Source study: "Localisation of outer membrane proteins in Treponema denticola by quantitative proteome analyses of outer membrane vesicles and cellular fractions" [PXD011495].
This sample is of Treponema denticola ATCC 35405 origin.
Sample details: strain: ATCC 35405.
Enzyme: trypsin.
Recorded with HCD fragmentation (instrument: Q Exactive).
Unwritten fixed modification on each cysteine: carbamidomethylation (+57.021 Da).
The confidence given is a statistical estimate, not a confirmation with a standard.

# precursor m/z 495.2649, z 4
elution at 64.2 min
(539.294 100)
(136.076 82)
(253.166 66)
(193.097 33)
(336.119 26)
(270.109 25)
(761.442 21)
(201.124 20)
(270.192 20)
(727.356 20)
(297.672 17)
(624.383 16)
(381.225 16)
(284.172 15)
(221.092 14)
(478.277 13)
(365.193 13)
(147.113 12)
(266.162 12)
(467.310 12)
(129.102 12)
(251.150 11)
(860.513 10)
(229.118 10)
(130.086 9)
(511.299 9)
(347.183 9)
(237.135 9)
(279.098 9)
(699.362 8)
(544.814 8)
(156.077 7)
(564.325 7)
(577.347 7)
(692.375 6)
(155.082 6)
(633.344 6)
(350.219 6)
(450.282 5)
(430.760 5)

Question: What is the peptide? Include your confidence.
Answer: LRPGDMGYDIVHLNLHK, 99%

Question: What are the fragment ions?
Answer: 147.113 is y(1), 284.172 is y(2), 511.299 is y(4), 624.383 is y(5), 761.442 is y(6), 381.225 is y(6)^2+, 860.513 is y(7), 430.760 is y(7)^2+, 544.814 is y(9)^2+, 270.192 is b(2), 539.294 is b(5), 727.356 is b(7), 129.102 is y(1)-18, 130.086 is y(1)-17, 266.162 is y(2)-18, 253.166 is b(2)-17, 350.219 is b(3)-17, 699.362 is a(7), 155.082 is internal PG, 193.097 is internal GY-28, 201.124 is internal DI-28, 221.092 is internal GY, 229.118 is internal DI, 237.135 is internal VH, 251.150 is internal HL, 270.109 is internal PGD, 279.098 is internal YD, 336.119 is internal GYD, 365.193 is internal HLN, 478.277 is internal HLNL, 136.076 is immonium Y